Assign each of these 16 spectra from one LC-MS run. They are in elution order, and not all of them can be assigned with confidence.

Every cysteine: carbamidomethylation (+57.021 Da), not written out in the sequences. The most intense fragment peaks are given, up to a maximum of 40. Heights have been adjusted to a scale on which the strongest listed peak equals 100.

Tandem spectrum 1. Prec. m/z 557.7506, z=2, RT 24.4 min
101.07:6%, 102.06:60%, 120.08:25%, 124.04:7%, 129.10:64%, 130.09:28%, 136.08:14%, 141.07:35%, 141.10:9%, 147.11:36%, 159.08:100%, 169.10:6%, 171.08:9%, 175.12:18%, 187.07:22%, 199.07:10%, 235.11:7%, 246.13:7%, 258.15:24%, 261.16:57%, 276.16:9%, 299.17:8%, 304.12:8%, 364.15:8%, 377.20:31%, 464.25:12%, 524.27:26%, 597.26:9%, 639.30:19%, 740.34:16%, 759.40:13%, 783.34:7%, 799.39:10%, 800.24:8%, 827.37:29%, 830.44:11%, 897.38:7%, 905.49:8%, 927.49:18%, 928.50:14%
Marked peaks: immonium E = 102.06 | immonium F = 120.08 | y1-H2O = 129.10 | y1-NH3 = 130.09 | b2-H2O = 141.07 | y1 = 147.11 | b2 = 159.08 | internal GE = 187.07 | y2-H2O = 258.15 | y2 = 276.16 | internal STD = 304.12 | internal TDF = 364.15 | y3 = 377.20 | y4 = 524.27 | y5 = 639.30 | y6 = 740.34 | y7 = 827.37
Rank 1: TGESTDFTEK 99%
Theoretical neutral mass: 1113.4826 Da
Observed mass: 1113.487 Da

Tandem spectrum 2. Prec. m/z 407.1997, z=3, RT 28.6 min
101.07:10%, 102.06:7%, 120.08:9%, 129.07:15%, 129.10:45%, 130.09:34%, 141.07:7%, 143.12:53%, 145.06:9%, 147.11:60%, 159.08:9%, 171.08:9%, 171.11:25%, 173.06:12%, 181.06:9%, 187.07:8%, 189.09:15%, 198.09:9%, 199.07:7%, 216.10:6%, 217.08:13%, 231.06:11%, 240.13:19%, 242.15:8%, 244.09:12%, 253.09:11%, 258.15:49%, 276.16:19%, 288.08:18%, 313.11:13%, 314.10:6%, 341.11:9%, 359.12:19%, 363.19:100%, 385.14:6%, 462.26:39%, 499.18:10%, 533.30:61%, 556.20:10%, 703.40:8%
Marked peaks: a2 = 101.07 | immonium E = 102.06 | b2 = 129.07 | y1-H2O = 129.10 | y1-NH3 = 130.09 | internal AS-H2O = 141.07 | internal GL-CO = 143.12 | internal SG = 145.06 | y1 = 147.11 | internal AS = 159.08 | internal GL = 171.11 | internal GD = 173.06 | internal DA = 187.07 | internal SE-CO = 189.09 | internal SE-H2O = 199.07 | a3 = 216.10 | internal SE = 217.08 | internal DD = 231.06 | internal GLA = 242.15 | b3 = 244.09 | y2-H2O = 258.15 | y2 = 276.16 | internal GDD = 288.08 | b4-H2O = 341.11 | b4 = 359.12 | y3 = 363.19 | y4 = 462.26 | b6-H2O = 499.18 | y5 = 533.30 | b7-H2O = 556.20 | y7 = 703.40
Rank 1: AGDDASGLAVSEK 99%
Theoretical neutral mass: 1218.5728 Da
Observed mass: 1218.577 Da

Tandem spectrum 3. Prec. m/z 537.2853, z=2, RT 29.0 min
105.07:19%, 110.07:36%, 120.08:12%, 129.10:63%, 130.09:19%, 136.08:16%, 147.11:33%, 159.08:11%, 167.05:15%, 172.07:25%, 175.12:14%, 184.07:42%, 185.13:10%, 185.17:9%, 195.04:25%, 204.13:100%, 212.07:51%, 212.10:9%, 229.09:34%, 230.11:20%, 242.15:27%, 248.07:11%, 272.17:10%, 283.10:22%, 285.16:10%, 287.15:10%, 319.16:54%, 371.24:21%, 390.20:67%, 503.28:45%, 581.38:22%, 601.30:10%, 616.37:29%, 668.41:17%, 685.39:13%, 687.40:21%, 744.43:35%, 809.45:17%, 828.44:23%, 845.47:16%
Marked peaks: y1-H2O = 129.10 | y1-NH3 = 130.09 | y1 = 147.11 | internal TG = 159.08 | internal AL = 185.13 | y2 = 204.13 | b2-NH3 = 212.07 | internal TGA-H2O = 212.10 | b2 = 229.09 | internal TGA = 230.11 | internal GAL = 242.15 | y3 = 319.16 | y4 = 390.20 | y5 = 503.28 | y6 = 616.37 | y7 = 687.40 | y8 = 744.43 | y9-NH3 = 828.44 | y9 = 845.47
Rank 1: NNTGALLADGK 99%
Theoretical neutral mass: 1072.5513 Da
Observed mass: 1072.556 Da

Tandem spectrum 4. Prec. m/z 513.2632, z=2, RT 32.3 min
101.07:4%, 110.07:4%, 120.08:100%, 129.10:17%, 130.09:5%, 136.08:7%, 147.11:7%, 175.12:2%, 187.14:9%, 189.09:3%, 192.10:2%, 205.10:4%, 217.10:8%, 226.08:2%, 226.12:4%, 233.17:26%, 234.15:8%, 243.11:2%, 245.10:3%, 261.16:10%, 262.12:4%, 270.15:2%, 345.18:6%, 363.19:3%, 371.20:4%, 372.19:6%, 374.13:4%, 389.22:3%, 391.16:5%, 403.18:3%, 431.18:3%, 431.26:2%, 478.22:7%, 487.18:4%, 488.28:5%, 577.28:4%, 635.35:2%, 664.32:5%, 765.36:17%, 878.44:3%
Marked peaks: immonium F = 120.08 | y1-H2O = 129.10 | y1-NH3 = 130.09 | y1 = 147.11 | internal TS = 189.09 | a2 = 233.17 | y2 = 234.15 | b2 = 261.16 | y3-H2O = 345.18 | y3 = 363.19 | internal TSVD = 403.18 | internal SVDE = 431.18 | y4 = 478.22 | y5 = 577.28 | y6 = 664.32 | y7 = 765.36 | y8 = 878.44
Rank 1: FITSVDESK 99%
Theoretical neutral mass: 1024.5077 Da
Observed mass: 1024.512 Da

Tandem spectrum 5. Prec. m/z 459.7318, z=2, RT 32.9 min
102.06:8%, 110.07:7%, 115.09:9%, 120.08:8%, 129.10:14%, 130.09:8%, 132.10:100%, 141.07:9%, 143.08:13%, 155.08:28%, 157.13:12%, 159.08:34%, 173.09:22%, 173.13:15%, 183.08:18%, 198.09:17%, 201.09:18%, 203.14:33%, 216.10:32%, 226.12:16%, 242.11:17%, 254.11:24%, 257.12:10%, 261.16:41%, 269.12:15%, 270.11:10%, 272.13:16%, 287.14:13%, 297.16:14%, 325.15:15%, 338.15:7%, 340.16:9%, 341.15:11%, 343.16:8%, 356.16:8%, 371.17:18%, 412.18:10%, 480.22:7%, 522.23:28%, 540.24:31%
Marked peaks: a1 = 102.06 | internal AA-CO = 115.09 | y1 = 132.10 | internal AS-H2O = 141.07 | internal AA = 143.08 | internal AS = 159.08 | a2 = 173.09 | b2-H2O = 183.08 | internal NT-H2O = 198.09 | b2 = 201.09 | y2 = 203.14 | internal NT = 216.10 | b3-H2O = 254.11 | internal AAN = 257.12 | internal ANT-H2O = 269.12 | b3 = 272.13 | internal ANT = 287.14 | b4-H2O = 325.15 | b4 = 343.16 | b6-H2O = 540.24
Rank 1: EAAANTASAL 99%
Theoretical neutral mass: 917.4454 Da
Observed mass: 917.449 Da

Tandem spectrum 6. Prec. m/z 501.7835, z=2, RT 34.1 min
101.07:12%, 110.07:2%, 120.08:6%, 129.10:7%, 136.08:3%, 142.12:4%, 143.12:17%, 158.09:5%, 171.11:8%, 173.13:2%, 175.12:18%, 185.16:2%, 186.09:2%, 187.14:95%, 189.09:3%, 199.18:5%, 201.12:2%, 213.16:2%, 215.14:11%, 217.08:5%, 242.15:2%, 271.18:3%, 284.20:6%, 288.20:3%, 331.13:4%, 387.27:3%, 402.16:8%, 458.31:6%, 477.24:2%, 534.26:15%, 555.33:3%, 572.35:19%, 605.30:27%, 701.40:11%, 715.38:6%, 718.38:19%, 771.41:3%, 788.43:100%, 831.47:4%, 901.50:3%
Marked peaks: y1-NH3 = 158.09 | internal LS-CO = 173.13 | y1 = 175.12 | internal VL-CO = 185.16 | internal NA = 186.09 | a2 = 187.14 | internal SE-CO = 189.09 | internal LS = 201.12 | internal VL = 213.16 | b2 = 215.14 | internal SE = 217.08 | y2-NH3 = 271.18 | y2 = 288.20 | internal SEN = 331.13 | y3 = 387.27 | internal SENA = 402.16 | y4 = 458.31 | y5-NH3 = 555.33 | y5 = 572.35 | y6 = 701.40 | y7-NH3 = 771.41 | y7 = 788.43
Rank 1: TLSENAVLR 99%
Theoretical neutral mass: 1001.5506 Da
Observed mass: 1001.552 Da
Apparently also in the isolation window: GIILAGGSGTR/2 at m/z 501.29, with b2 = 171.11 | b3 = 284.20 | y5 = 477.24 | y6 = 534.26 | y7 = 605.30 | y8 = 718.38 | y9 = 831.47

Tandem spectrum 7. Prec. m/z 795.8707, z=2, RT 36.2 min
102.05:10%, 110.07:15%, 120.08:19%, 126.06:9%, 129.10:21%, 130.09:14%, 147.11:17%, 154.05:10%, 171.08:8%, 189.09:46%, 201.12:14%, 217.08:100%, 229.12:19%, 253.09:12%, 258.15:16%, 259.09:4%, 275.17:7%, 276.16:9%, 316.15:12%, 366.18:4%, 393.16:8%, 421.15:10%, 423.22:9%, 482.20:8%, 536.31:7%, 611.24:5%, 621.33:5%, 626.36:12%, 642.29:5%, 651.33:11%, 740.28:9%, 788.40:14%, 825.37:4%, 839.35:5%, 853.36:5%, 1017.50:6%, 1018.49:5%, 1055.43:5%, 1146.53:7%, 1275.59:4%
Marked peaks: immonium E = 102.05 | immonium H = 110.07 | immonium F = 120.08 | y1-H2O = 129.10 | y1-NH3 = 130.09 | y1 = 147.11 | a2 = 189.09 | internal EV-CO = 201.12 | b2 = 217.08 | internal EV = 229.12 | internal HD = 253.09 | y2-H2O = 258.15 | internal EE = 259.09 | y2 = 276.16 | b3 = 316.15 | internal HDL = 366.18 | y3 = 423.22 | internal TQHD = 482.20 | y4 = 536.31 | y5 = 651.33 | y6 = 788.40 | y8 = 1017.50 | b9 = 1055.43 | y10 = 1275.59
Rank 1: SEVEETQHDLFEK 99%
Theoretical neutral mass: 1589.7209 Da
Observed mass: 1589.727 Da

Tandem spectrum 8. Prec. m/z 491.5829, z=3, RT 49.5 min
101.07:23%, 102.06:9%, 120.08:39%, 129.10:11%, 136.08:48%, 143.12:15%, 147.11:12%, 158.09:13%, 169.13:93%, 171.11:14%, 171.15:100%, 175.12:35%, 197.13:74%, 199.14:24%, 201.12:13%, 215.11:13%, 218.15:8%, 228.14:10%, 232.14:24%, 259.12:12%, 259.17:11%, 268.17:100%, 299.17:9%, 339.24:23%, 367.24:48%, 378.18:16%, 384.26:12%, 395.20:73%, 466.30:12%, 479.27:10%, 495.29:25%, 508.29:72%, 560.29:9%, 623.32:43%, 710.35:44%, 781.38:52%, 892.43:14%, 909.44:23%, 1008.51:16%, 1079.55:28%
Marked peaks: immonium Q = 101.07 | immonium E = 102.06 | immonium F = 120.08 | y1-H2O = 129.10 | immonium Y = 136.08 | y1 = 147.11
Rank 1: TEYQTEGTIFGVK 60%
Observed mass: 1471.727 Da
Apparently also in the isolation window: VVPVAVQASDIYGR/3 at m/z 491.94, with y1 = 175.12 | b2 = 199.14 | y2 = 232.14 | y3 = 395.20 | b5 = 466.30 | y4 = 508.29 | y5 = 623.32 | y6 = 710.35 | y7 = 781.38 | y8 = 909.44 | y9 = 1008.51 | y10 = 1079.55

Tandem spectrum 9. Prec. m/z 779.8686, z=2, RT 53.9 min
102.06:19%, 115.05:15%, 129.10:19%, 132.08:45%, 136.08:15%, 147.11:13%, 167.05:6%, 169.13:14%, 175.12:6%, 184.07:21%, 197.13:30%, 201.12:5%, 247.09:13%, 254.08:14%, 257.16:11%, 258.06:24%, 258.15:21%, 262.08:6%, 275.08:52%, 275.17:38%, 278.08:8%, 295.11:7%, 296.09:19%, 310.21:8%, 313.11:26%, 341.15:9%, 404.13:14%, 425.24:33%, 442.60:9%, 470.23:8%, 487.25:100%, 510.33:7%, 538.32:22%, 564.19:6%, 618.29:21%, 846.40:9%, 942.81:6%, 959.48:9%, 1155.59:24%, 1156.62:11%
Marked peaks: immonium E = 102.06 | y1-H2O = 129.10 | y1 = 147.11 | internal PV-CO = 169.13 | internal PV = 197.13 | a2 = 247.09 | y2-H2O = 257.16 | b2-NH3 = 258.06 | y2-NH3 = 258.15 | b2 = 275.08 | y2 = 275.17 | internal PVI = 310.21 | internal PDQ = 341.15 | b3 = 404.13 | internal PVID = 425.24 | y4-NH3 = 470.23 | y4 = 487.25 | internal PVIDL = 538.32 | y5 = 618.29 | y7 = 846.40 | y8 = 959.48 | y10 = 1155.59
Rank 1: NCEPVIDLMPDQK 99%
Theoretical neutral mass: 1557.7167 Da
Observed mass: 1557.723 Da

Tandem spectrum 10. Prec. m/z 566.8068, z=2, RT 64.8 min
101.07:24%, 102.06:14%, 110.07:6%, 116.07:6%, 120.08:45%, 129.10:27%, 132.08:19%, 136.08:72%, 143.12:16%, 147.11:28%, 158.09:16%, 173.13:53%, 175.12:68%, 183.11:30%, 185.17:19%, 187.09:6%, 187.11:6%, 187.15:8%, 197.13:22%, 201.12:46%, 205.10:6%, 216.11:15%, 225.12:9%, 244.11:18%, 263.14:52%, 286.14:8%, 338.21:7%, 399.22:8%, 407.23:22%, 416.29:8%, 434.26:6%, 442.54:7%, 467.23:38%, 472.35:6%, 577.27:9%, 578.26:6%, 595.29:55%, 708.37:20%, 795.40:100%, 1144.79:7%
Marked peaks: immonium Q = 101.07 | immonium E = 102.06 | immonium Y = 136.08 | y1-NH3 = 158.09 | internal IS-CO = 173.13 | y1 = 175.12 | internal IS-H2O = 183.11 | a2 = 197.13 | internal IS = 201.12 | b2 = 225.12 | b3 = 338.21 | b4-H2O = 407.23 | y3 = 467.23 | y4-H2O = 577.27 | y4-NH3 = 578.26 | y4 = 595.29 | y5 = 708.37 | y6 = 795.40
Rank 1: [-17.0265]-QLISLQYER 99%
Theoretical neutral mass: 1131.5924 Da
Observed mass: 1131.599 Da

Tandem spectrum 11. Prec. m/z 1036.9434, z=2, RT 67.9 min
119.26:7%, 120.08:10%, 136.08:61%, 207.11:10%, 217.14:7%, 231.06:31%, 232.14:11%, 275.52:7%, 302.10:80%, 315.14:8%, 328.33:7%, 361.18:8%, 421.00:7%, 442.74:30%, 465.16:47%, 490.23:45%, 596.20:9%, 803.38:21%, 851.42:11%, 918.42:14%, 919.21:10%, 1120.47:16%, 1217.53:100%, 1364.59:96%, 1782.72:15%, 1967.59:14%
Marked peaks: immonium F = 120.08 | immonium Y = 136.08 | b2 = 231.06 | y2 = 232.14 | b3 = 302.10 | y3 = 361.18 | b4 = 465.16 | y4 = 490.23 | b5 = 596.20 | y7 = 803.38 | y8 = 918.42 | y10 = 1120.47 | y11 = 1217.53 | y12 = 1364.59
Rank 1: DDAYMIFPSDDVVDEEGR 99%
Theoretical neutral mass: 2071.8681 Da
Observed mass: 2071.872 Da

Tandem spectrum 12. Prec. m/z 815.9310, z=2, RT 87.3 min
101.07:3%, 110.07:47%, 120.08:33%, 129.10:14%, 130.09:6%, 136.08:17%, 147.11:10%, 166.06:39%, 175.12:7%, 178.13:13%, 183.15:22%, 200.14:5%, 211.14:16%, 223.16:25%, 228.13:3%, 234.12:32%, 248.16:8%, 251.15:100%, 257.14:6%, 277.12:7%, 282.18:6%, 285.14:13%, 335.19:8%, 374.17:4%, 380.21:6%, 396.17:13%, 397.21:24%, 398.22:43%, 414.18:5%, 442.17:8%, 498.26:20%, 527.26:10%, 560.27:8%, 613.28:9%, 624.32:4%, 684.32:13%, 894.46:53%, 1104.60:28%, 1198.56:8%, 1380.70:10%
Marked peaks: immonium H = 110.07 | immonium F = 120.08 | y1-H2O = 129.10 | y1-NH3 = 130.09 | immonium Y = 136.08 | y1 = 147.11 | internal PI-CO = 183.15 | internal PI = 211.14 | a2 = 223.16 | y2 = 248.16 | b2 = 251.15 | internal HF-CO = 257.14 | internal FE = 277.12 | internal PIA = 282.18 | internal HF = 285.14 | y3 = 335.19 | internal FEP = 374.17 | b3-H2O = 380.21 | internal HFE-H2O = 396.17 | internal PIAD = 397.21 | b3 = 398.22 | internal HFE = 414.18 | y4 = 498.26 | b4 = 527.26 | internal PIADY = 560.27 | y5 = 613.28 | b5 = 624.32 | y6 = 684.32 | y8 = 894.46 | y10 = 1104.60 | y12 = 1380.70
Rank 1: LHFEPIPIADYSTK 99%
Theoretical neutral mass: 1629.8403 Da
Observed mass: 1629.847 Da

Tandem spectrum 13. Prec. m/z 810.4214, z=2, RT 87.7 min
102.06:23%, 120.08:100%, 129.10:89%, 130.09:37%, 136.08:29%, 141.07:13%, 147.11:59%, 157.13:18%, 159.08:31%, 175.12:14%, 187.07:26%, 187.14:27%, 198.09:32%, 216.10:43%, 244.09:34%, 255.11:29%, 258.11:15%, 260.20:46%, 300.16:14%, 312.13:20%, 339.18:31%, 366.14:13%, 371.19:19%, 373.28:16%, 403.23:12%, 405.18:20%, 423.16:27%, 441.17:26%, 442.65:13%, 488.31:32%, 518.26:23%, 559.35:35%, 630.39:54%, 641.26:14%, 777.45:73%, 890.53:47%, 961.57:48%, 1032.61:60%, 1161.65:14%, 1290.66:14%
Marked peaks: immonium E = 102.06 | immonium F = 120.08 | y1-H2O = 129.10 | y1-NH3 = 130.09 | internal GT-H2O = 141.07 | y1 = 147.11 | internal GT = 159.08 | internal GE = 187.07 | b3-H2O = 198.09 | b3 = 216.10 | internal GGE = 244.09 | b4-H2O = 255.11 | internal AAD = 258.11 | y2 = 260.20 | internal ADL = 300.16 | b5-H2O = 312.13 | internal AADL = 371.19 | y3 = 373.28 | internal AALF = 403.23 | internal FAAD = 405.18 | b6-H2O = 441.17 | y4 = 488.31 | y5 = 559.35 | y6 = 630.39 | b8-H2O = 641.26 | y7 = 777.45 | y8 = 890.53 | y9 = 961.57 | y10 = 1032.61 | y11 = 1161.65
Rank 1: GGTGGEEAALFAADLLK 99%
Theoretical neutral mass: 1618.8203 Da
Observed mass: 1618.828 Da

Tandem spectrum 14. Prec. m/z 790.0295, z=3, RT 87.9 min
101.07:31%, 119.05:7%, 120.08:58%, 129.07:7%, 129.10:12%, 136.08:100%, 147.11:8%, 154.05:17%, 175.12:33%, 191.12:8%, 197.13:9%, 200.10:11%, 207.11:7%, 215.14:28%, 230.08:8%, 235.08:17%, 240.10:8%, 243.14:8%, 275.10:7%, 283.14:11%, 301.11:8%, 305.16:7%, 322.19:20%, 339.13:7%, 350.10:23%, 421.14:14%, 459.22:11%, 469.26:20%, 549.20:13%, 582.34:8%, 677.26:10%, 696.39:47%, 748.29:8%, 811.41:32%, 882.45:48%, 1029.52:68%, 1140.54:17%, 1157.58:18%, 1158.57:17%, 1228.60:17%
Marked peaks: immonium Q = 101.07 | immonium F = 120.08 | immonium Y = 136.08 | y1 = 175.12 | internal AQ = 200.10 | internal DN = 230.08 | b2 = 235.08 | internal ADN = 301.11 | y2-NH3 = 305.16 | y2 = 322.19 | b3 = 350.10 | b4 = 421.14 | y3 = 469.26 | b5 = 549.20 | y4 = 582.34 | b6 = 677.26 | y5 = 696.39 | b7 = 748.29 | y6 = 811.41 | y7 = 882.45 | y8 = 1029.52 | y9-NH3 = 1140.54 | y9 = 1157.58 | y10 = 1228.60
Rank 1: SM[+15.9949]DAQQATQYAQFADNIFFR 99%
Theoretical neutral mass: 2367.0590 Da
Observed mass: 2367.067 Da

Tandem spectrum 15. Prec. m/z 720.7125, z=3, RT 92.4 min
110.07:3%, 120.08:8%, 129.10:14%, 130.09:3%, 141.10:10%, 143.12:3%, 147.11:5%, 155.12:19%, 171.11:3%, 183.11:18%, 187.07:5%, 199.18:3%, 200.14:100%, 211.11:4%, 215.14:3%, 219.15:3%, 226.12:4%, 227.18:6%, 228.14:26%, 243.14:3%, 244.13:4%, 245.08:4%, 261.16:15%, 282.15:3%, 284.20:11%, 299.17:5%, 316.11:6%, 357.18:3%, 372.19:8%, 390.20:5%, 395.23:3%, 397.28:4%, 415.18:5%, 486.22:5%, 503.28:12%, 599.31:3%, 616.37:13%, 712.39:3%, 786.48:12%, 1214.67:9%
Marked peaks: immonium H = 110.07 | immonium F = 120.08 | y1-H2O = 129.10 | y1-NH3 = 130.09 | y1 = 147.11 | b2-NH3 = 183.11 | b2 = 200.14 | internal GVS-H2O = 226.12 | internal GVS = 244.13 | internal LNE = 357.18
Rank 1: KATLDGM[+15.9949]ANVLNEFLHGVSK 60%
Observed mass: 2159.116 Da
Apparently also in the isolation window: NIADEIGILLENK/2 at m/z 721.40, with b2 = 228.14 | y2 = 261.16 | b3 = 299.17 | y3 = 390.20 | y4 = 503.28 | y5 = 616.37 | y7 = 786.48 | y11 = 1214.67

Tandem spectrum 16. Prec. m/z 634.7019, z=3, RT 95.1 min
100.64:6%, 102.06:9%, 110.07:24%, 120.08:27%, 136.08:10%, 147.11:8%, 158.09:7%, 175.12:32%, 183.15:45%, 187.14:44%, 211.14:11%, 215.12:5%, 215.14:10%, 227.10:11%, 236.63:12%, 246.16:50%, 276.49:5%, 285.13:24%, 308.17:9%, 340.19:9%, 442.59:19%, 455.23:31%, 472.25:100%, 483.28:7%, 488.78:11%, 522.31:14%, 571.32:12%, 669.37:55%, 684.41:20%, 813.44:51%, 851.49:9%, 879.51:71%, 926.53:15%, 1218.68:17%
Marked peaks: immonium E = 102.06 | immonium H = 110.07 | immonium F = 120.08 | y1-NH3 = 158.09 | y1 = 175.12 | internal PL-CO = 183.15 | a2 = 187.14 | internal PL = 211.14 | b2 = 215.14 | internal PE = 227.10 | y4++ = 236.63 | y2 = 246.16 | internal HF = 285.13 | internal GIH = 308.17 | internal PIE = 340.19 | y4-NH3 = 455.23 | y4 = 472.25 | b9++ = 488.78 | b5 = 522.31 | y5 = 571.32 | b6 = 669.37 | y6 = 684.41 | y7 = 813.44 | b8 = 879.51 | y8 = 926.53 | b11 = 1218.68
Rank 1: TLGIHFPLPIEIVPEAR 99%
Theoretical neutral mass: 1901.0775 Da
Observed mass: 1901.084 Da

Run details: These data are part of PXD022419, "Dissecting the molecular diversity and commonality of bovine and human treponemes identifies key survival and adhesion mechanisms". Sample details: organism: Treponema sp. T19; material: cell pellet. Protein cleavage by trypsin. For these measurements the instrument was Q Exactive.